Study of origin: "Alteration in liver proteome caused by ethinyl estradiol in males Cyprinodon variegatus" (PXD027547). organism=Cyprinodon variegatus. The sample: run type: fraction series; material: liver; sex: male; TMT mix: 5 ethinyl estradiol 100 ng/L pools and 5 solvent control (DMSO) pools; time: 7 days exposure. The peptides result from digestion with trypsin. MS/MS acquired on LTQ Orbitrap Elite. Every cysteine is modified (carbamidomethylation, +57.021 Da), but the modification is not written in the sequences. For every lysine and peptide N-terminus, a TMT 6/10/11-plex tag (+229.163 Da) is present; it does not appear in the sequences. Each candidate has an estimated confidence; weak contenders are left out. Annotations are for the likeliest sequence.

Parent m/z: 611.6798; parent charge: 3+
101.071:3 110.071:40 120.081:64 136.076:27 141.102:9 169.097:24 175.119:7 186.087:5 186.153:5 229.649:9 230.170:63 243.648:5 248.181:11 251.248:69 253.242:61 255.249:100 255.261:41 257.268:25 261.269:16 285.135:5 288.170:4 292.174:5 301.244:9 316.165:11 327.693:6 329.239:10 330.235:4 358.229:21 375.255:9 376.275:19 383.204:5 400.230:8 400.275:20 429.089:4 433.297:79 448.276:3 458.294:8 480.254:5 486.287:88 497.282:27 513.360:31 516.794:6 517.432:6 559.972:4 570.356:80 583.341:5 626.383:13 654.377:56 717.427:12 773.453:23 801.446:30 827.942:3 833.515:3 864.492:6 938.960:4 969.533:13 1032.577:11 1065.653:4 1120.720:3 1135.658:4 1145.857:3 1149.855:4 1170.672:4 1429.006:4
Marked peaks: imm(Q) 101.071, imm(H) 110.071, imm(F) 120.081, internal-PA-CO 141.102, internal-PA 169.097, intact tag 230.170, internal-FH 285.135, internal-PAF 316.165, a1 330.235, b1 358.229, y1 376.275, y2 433.297, a2 458.294, b2 486.287, y7²⁺ 516.794, y3 570.356, b3 583.341, a4 626.383, b4 654.377, y4 717.427, a5 773.453, b5 801.446, y5 864.492, b7 969.533, y7 1032.577
Assignment: QQPAFPAFFHGK
Confidence: confident
Lower-ranked matches: none close
Mods: only the fixed ones | Molecular formula: C83[13C]8H131N19[15N]2O19 | Monoisotopic mass: 1832.0139 Da | Share of listed intensity explained: 55% | Backbone bonds with an ion: 10 of 11 | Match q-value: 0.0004 | Protein: Beta-galactosidase (A0A3Q2DDQ5)